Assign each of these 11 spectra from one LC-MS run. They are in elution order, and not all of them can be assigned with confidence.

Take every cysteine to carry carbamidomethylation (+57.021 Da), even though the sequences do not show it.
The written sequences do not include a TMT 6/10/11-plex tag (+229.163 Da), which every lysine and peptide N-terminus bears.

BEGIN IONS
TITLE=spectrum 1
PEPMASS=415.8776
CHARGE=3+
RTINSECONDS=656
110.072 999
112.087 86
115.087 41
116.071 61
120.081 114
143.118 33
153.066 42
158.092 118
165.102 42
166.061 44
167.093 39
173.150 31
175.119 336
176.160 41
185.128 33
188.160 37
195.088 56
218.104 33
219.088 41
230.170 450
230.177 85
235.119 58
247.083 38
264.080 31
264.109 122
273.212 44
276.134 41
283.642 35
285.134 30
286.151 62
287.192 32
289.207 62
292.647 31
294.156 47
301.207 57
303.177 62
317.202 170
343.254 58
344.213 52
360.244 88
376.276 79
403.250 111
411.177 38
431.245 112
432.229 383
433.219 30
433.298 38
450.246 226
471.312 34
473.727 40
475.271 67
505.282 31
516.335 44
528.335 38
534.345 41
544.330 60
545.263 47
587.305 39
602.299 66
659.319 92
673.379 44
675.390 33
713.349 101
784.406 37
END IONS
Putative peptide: SDTS[Dehydrated]GHFQR
Posterior probability: 0.85
Elemental formula: C50[13C]4H81N16[15N]O17 | Calculated monoisotopic mass: 1244.6101 Da | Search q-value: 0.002 | Protein match: Annexin A11 (ANXA11, P50995) | Location: 328-336
Interpreted peaks:
110.072: imm(H)
112.087: imm(R-NH3)
120.081: imm(F)
158.092: y1-NH3
167.093: int GH-CO
175.119: y1
195.088: int GH
230.170: tag ion
264.109: int S[Dehydrated]GH
276.134: int FQ
285.134: int HF
286.151: y2-NH3
289.207: a1
294.156: y4(2+)
303.177: y2
317.202: b1
411.177: int S[Dehydrated]GHF
432.229: b2
433.219: y3-NH3
450.246: y3
505.282: a3
587.305: y4
602.299: b4
659.319: b5
713.349: y6

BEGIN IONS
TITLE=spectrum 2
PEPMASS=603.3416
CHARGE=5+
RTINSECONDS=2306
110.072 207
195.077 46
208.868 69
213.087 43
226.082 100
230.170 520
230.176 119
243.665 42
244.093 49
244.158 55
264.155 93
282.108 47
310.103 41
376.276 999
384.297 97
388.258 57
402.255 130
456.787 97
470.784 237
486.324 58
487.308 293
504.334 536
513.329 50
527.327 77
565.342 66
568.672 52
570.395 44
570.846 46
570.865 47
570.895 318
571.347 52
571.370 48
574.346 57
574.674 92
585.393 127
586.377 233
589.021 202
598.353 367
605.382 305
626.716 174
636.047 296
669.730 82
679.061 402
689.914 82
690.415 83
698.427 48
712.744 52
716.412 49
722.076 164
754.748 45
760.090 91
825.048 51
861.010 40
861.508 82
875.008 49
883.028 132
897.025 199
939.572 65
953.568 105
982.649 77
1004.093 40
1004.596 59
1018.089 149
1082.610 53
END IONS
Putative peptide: KSEHLSVRPQTALEENETQK with an M+1 precursor
Posterior probability: 0.99
Elemental formula: C121[13C]12H222N33[15N]3O42 | Calculated monoisotopic mass: 3010.6656 Da | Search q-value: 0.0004 | Protein match: Small ribosomal subunit protein mS23 (MRPS23, Q9Y3D9) | Location: 150-169
Interpreted peaks:
110.072: imm(H)
226.082: int EN-H2O
230.170: tag ion
244.093: int EN
244.158: y2-NH3(2+)
376.276: y1
402.255: b3(2+)
470.784: b4(2+)
486.324: y2-H2O
487.308: y2-NH3
504.334: y2
527.327: b5(2+)
570.846: b6(2+)
571.347: b6(2+) isotope
574.674: b11(3+)
598.353: b12(3+)
605.382: y3
636.047: b13(3+)
679.061: b14(3+)
689.914: b8-NH3(2+)
690.415: b8-NH3(2+) isotope
698.427: b8(2+)
716.412: y4-H2O
722.076: b15(3+)
760.090: b16(3+)
861.508: b11(2+)
897.025: b12(2+)
953.568: b13(2+)
1018.089: b14(2+)
1082.610: b15(2+)

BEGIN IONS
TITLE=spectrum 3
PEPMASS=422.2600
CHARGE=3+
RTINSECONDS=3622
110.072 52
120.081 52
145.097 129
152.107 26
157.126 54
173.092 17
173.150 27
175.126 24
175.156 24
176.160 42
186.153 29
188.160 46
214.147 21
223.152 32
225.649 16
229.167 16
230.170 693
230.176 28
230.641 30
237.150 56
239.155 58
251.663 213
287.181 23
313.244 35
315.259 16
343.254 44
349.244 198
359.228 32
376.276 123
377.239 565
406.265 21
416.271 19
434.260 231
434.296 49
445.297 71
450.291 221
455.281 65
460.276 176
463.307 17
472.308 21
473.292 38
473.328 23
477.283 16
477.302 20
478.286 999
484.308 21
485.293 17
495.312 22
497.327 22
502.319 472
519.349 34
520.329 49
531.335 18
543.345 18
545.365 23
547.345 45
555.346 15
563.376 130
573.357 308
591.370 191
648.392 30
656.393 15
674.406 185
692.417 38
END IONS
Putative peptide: none found

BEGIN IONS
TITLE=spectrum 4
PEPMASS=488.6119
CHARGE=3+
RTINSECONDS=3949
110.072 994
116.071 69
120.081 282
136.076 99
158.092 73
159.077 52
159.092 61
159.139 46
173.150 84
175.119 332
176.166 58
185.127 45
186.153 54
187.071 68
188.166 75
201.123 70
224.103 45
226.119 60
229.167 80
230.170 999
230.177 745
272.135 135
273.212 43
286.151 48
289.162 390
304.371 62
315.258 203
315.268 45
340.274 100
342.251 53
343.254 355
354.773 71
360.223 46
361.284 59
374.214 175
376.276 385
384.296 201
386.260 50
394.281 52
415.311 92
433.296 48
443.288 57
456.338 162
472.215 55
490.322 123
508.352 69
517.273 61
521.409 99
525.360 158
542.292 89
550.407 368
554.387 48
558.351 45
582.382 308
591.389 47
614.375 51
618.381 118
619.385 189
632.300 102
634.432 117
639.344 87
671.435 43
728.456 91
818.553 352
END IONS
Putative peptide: IIS[Dehydrated]GHIDLDNR
Posterior probability: 0.90
Elemental formula: C61[13C]4H107N18[15N]O19 | Calculated monoisotopic mass: 1462.8095 Da | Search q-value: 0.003 | Protein match: E3 UFM1-protein ligase 1 (UFL1, O94874) | Location: 164-174
Interpreted peaks:
110.072: imm(H)
158.092: y1-NH3
175.119: y1
230.170: tag ion
272.135: y2-NH3
289.162: y2
315.258: a1
343.254: b1
360.223: b5(2+)
456.338: b2
517.273: y4
525.360: b3
554.387: a4
582.382: b4
632.300: y5

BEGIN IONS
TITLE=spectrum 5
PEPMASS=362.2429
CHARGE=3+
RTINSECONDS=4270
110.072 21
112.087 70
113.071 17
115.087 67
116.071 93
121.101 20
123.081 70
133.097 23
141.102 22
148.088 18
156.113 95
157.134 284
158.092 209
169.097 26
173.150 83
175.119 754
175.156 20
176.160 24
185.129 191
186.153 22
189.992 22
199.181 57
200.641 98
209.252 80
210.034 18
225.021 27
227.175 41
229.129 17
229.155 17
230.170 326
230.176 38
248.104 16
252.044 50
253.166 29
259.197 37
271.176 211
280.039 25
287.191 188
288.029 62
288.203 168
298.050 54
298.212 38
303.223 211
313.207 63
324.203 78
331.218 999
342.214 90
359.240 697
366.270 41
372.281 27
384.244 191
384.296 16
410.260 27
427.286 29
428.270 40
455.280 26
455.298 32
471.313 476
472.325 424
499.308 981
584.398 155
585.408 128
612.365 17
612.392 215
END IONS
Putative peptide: TPALIALR with an M+1 precursor
Posterior probability: 0.99
Elemental formula: C47[13C]4H91N12[15N]O12 | Calculated monoisotopic mass: 1082.7015 Da | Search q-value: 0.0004
Interpreted peaks:
112.087: imm(R-NH3)
141.102: int PA-CO
157.134: int AL-CO
158.092: y1-NH3
169.097: int PA
175.119: y1
185.129: int AL
199.181: int LI-CO
227.175: int LI
230.170: tag ion
271.176: y2-NH3
288.203: y2
298.212: int ALI
303.223: a1
331.218: b1
342.214: y3-NH3
359.240: y3
410.260: b2-H2O
428.270: b2
455.298: y4-NH3
471.313: a3
472.325: y4
499.308: b3
584.398: a4
585.408: y5
612.392: b4

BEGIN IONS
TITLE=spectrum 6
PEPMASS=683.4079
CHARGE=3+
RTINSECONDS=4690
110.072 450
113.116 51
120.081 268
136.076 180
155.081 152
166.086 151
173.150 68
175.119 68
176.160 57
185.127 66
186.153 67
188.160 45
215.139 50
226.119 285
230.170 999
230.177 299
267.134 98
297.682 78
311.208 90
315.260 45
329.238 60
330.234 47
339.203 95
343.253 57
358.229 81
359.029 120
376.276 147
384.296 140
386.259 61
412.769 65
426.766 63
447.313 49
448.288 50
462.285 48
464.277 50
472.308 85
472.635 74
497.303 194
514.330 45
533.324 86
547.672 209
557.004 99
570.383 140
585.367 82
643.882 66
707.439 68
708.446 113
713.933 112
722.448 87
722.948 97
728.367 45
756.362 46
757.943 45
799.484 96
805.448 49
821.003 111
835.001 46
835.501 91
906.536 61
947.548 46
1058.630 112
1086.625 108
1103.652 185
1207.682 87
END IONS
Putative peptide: QRPLQAYKPGALTF
Posterior probability: 0.99
Elemental formula: C90[13C]8H156N22[15N]2O23 | Calculated monoisotopic mass: 2047.1984 Da | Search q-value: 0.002 | Protein match: Ferroptosis suppressor protein 1 (AIFM2, Q9BRQ8) | Location: 315-328
Interpreted peaks:
120.081: imm(F)
136.076: imm(Y)
166.086: y1
226.119: int PGA
230.170: tag ion
267.134: y2
297.682: b3-NH3(2+)
330.234: a1
339.203: int PLQ
358.229: b1
426.766: b5(2+)
462.285: b6(2+)
497.303: b2-NH3
514.330: b2
707.439: b4-NH3
713.933: b8-NH3(2+)
722.448: b8(2+)
722.948: b8(2+) isotope
799.484: b10(2+)
835.001: b11(2+)
835.501: b5-NH3
906.536: b6-NH3
1058.630: a7
1086.625: b7

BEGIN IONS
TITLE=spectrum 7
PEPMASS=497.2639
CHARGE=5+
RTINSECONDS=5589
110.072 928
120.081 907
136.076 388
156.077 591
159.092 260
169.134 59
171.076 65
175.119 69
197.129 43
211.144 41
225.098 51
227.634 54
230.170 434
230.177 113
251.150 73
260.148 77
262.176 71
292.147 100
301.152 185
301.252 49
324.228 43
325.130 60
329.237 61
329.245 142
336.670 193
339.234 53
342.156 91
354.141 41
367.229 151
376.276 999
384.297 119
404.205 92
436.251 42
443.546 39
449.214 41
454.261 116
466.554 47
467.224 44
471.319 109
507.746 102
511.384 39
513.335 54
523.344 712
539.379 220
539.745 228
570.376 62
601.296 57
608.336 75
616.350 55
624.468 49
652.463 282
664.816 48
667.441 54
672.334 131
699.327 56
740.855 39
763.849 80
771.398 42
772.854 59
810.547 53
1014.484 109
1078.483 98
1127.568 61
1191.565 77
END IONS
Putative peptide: HSM[Oxidation]AYQDLHSEITSLFK with an M+1 precursor
Posterior probability: 0.99
Elemental formula: C105[13C]8H175N25[15N]2O33S | Calculated monoisotopic mass: 2480.2775 Da | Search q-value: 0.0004 | Protein match: Mucin-13 (MUC13, Q9H3R2) | Location: 234-250
Interpreted peaks:
110.072: imm(H)
120.081: imm(F)
136.076: imm(Y)
225.098: int HS
227.634: b2(2+)
230.170: tag ion
251.150: int LH
262.176: y2(2+)
292.147: b3-H2O(2+)
301.152: b3(2+)
336.670: b4(2+)
339.234: a1
354.141: int HSE
367.229: b1
376.276: y1
436.251: b2-H2O
443.546: b9(3+)
454.261: b2
467.224: int LHSE
523.344: y2
539.745: b7(2+)
601.296: b3
608.336: b4-CH4SO
664.816: b9(2+)
672.334: b4
699.327: b10-H2O(2+)
763.849: b11-H2O(2+)
771.398: b5-CH4SO
772.854: b11(2+)
1014.484: b7-CH4SO
1078.483: b7
1127.568: b8-CH4SO
1191.565: b8

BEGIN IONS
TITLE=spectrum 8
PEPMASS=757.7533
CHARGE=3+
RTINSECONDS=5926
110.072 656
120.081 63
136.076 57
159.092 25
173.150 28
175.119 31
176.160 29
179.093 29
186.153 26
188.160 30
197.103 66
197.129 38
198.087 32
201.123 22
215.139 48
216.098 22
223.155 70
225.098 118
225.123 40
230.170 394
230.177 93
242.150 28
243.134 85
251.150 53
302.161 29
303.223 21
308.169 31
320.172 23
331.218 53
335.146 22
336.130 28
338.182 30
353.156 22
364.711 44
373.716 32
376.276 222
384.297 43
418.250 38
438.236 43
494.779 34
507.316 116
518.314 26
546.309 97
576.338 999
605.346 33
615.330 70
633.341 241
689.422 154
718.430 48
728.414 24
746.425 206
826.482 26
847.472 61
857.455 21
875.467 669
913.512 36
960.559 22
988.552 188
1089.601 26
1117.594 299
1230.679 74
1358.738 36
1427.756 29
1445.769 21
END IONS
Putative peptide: TSQSLEIELQSHLS[Dehydrated]MK
Posterior probability: 0.90
Elemental formula: C93[13C]8H169N23[15N]2O31S | Calculated monoisotopic mass: 2270.2346 Da | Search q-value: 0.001 | Protein match: Keratin, type I cytoskeletal 20 (KRT20, P35900) | Location: 292-307
Interpreted peaks:
110.072: imm(H)
197.103: int SH-CO
198.087: int SQ-H2O
201.123: int SL
215.139: int LE-CO
216.098: int SQ
223.155: int HL-CO
225.098: int SH
225.123: int LE-H2O
230.170: tag ion
242.150: int LQ
243.134: int LE
251.150: int HL
302.161: int HLS[Dehydrated]-H2O
303.223: a1
320.172: int HLS[Dehydrated]
331.218: b1
335.146: int QSH-H2O
338.182: int SHL
353.156: int QSH
376.276: y1
418.250: b2
507.316: y2
518.314: a3
546.309: b3
576.338: y3
605.346: a4
615.330: b4-H2O
633.341: b4
689.422: y4
718.430: a5
728.414: b5-H2O
746.425: b5
826.482: y5
847.472: a6
857.455: b6-H2O
875.467: b6
913.512: y6
960.559: a7
988.552: b7
1089.601: a8
1117.594: b8
1230.679: b9
1358.738: b10
1427.756: b11-H2O
1445.769: b11

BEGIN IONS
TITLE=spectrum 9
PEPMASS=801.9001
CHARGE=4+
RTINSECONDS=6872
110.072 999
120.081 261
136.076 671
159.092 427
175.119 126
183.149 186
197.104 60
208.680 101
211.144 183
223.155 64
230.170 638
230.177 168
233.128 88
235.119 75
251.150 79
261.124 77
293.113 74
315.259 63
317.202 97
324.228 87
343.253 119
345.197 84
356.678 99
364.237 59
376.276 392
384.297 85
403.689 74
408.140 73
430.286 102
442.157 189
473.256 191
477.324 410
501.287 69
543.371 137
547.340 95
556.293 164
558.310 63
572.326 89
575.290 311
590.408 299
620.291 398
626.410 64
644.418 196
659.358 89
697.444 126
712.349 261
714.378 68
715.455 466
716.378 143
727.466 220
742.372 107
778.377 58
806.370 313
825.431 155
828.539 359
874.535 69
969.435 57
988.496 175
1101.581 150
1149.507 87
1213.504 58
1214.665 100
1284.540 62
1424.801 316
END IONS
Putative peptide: DQM[Oxidation]WYEDALASSHPIILYLHGNAGTR with an M+1 precursor
Posterior probability: 0.99
Elemental formula: C140[13C]4H216N37[15N]O43S | Calculated monoisotopic mass: 3202.5709 Da | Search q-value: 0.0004 | Protein match: Lysophosphatidylserine lipase ABHD12 (ABHD12, Q8N2K0) | Location: 156-181
Interpreted peaks:
110.072: imm(H)
136.076: imm(Y)
159.092: imm(W)
175.119: y1
183.149: int PI-CO
211.144: int PI
223.155: int LH-CO
230.170: tag ion
235.119: int HP
251.150: int LH
293.113: int YE
317.202: a1
324.228: int PII
345.197: b1
356.678: y7(2+)
408.140: int YED
473.256: b2
556.293: b3-CH4SO
575.290: y6
620.291: b3
712.349: y7
742.372: b4-CH4SO
778.377: a4
806.370: b4
825.431: y8
969.435: b5
988.496: y9
1101.581: y10
1149.507: b7-CH4SO
1213.504: b7
1214.665: y11
1284.540: b8
1424.801: y13

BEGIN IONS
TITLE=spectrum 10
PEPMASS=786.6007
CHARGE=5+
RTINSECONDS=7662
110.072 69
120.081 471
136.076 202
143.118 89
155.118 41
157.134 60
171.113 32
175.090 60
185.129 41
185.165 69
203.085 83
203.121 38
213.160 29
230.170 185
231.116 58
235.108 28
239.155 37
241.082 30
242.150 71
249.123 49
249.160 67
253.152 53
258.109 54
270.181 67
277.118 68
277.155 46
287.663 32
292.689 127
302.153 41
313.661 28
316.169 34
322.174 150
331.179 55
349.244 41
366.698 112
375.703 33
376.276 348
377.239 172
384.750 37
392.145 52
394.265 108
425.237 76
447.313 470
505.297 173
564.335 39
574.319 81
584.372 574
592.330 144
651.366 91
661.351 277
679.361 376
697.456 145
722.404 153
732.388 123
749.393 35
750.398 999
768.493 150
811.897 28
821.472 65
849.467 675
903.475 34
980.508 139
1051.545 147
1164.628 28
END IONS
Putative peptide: WYVDGPASTAFQEHVSRIPDYLWMGLDGMK with an M+1 precursor
Posterior probability: 0.60
Interpreted peaks:
110.072: imm(H)
120.081: imm(F)
136.076: imm(Y)
230.170: tag ion
302.153: int MGL
331.179: y4-H2O(2+)
376.276: y1
425.237: y6(2+)
564.335: y3
661.351: y4-H2O
679.361: y4
849.467: y6
980.508: y7

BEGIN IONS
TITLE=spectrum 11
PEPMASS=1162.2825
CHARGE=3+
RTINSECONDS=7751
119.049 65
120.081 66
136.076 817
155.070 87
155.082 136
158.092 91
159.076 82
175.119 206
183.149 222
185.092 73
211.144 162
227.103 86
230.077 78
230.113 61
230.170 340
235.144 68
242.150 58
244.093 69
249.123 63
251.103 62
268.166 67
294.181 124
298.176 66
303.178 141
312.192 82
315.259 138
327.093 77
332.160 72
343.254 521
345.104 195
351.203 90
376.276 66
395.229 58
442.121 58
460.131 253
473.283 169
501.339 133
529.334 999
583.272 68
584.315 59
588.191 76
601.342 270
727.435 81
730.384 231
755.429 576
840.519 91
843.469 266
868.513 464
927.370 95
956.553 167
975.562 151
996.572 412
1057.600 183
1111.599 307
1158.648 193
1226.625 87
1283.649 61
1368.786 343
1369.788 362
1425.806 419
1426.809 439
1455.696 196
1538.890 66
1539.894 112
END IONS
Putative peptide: LWPELQDN[Deamidated]GGDYVSAALGPLTTLLEQGLGAR
Posterior probability: 0.90
Elemental formula: C153[13C]4H247N38[15N]O50 | Calculated monoisotopic mass: 3483.8089 Da | Protein match: Nucleolar protein 6 (NOL6, Q9H6R4) | Location: 491-521
Interpreted peaks:
136.076: imm(Y)
155.082: int GP
158.092: y1-NH3
159.076: int SA
175.119: y1
183.149: int PL-CO
211.144: int PL
227.103: int PE
230.077: int N[Deamidated]GG
230.113: int SAA
230.170: tag ion
242.150: int LQ
244.093: int QD
268.166: int LGP
294.181: int PLT-H2O
303.178: y3
312.192: int PLT
315.259: a1
343.254: b1
345.104: int DN[Deamidated]GG
473.283: y5
501.339: a2
529.334: b2
583.272: int PELQD
584.315: y6-NH3
601.342: y6
727.435: a4
730.384: y7
755.429: b4
840.519: a5
843.469: y8
868.513: b5
956.553: y9
996.572: b6
1057.600: y10
1111.599: b7
1158.648: y11
1226.625: b8
1283.649: b9
1368.786: y13
1369.788: y13 isotope
1425.806: y14
1426.809: y14 isotope
1455.696: b11
1538.890: y15
1539.894: y15 isotope

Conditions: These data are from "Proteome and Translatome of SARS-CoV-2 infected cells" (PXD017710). The sample originates from Homo sapiens. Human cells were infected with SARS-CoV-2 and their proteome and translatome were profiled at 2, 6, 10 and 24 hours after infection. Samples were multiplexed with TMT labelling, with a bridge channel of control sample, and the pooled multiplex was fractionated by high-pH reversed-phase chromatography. The protein sample was treated with trypsin for digestion. For these measurements the instrument was Q Exactive HF and fragmentation was done by HCD.